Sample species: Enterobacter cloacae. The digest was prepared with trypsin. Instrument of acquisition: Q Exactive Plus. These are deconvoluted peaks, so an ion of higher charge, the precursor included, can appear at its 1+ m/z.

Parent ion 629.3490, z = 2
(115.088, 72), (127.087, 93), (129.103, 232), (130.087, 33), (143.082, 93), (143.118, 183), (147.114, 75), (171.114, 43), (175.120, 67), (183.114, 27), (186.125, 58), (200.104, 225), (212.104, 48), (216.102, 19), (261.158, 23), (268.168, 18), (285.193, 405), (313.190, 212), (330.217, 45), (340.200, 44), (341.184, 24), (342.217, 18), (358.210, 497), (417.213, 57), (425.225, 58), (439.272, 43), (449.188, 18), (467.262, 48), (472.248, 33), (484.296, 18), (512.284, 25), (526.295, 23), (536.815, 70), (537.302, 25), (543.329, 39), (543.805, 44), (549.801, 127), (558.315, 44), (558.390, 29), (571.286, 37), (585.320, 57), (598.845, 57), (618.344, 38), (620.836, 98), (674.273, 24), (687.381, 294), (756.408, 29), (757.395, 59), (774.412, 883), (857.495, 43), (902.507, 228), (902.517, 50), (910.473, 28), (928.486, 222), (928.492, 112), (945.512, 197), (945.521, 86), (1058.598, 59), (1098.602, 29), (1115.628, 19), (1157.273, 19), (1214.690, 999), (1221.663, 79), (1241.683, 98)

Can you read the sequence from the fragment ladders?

Neutral mass 1256.683 Da (precursor m/z 629.3490, 2+).

y series (read from the C-terminus; start 19.018, water plus a proton):
y1 147.114: +128.096 = K
y2 261.158: +114.044 = N
y3 358.210: +97.052 = P
y5 543.329: +185.119 = a mass that would fit G + K
y7 687.381: +144.052 = a mass that would fit G + S
y8 774.412: +87.031 = S
y9 945.512: +171.100 = K(+43.01)
y10 1058.598: +113.086 = L/I
y11 1115.628: +57.030 = G
Delta mass, final y ion to intact peptide (MH+): 142.06 = a gap consistent with A + A

b series, read from the N-terminus, beginning at a proton (1.007):
b2 143.082: +142.075 = a gap consistent with A + A
b3 200.104: +57.022 = G
b4 313.190: +113.086 = L/I
b5 484.296: +171.106 = K(+43.01)

Result: [gap 142.075]GLK[+43.0058]S[gap 144.052][gap 185.119]PNK, incomplete where a mass is shown. I and L are not distinguished.

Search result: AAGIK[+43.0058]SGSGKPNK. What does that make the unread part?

142.075 Da is AA, whose residues add up to 142.074.
144.052 Da is GS, whose residues add up to 144.053.
185.119 Da is GK, whose residues add up to 185.116.
Peptide mass: 1256.684 Da (calculated).

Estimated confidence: 0.90
Peak annotations: 115.088 a2, 129.103 y1-H2O, 130.087 y1-NH3, 143.082 b2, 143.118 internal GI-CO, 147.114 y1, 171.114 internal GI, 186.125 internal GK, 200.104 b3, 212.104 internal PN, 261.158 y2, 285.193 a4, 313.190 b4, 340.200 y3-H2O, 341.184 y3-NH3, 342.217 internal GIK[+43.0058], 358.210 y3, 467.262 b5-NH3, 484.296 b5, 526.295 y5-NH3, 543.329 y5, 549.801 y11-NH3++, 558.315 y11++, 585.320 y12-NH3++, 620.836 parent-NH3++, 687.381 y7, 756.408 y8-H2O, 757.395 y8-NH3, 774.412 y8, 928.486 y9-NH3, 945.512 y9, 1058.598 y10, 1098.602 y11-NH3, 1115.628 y11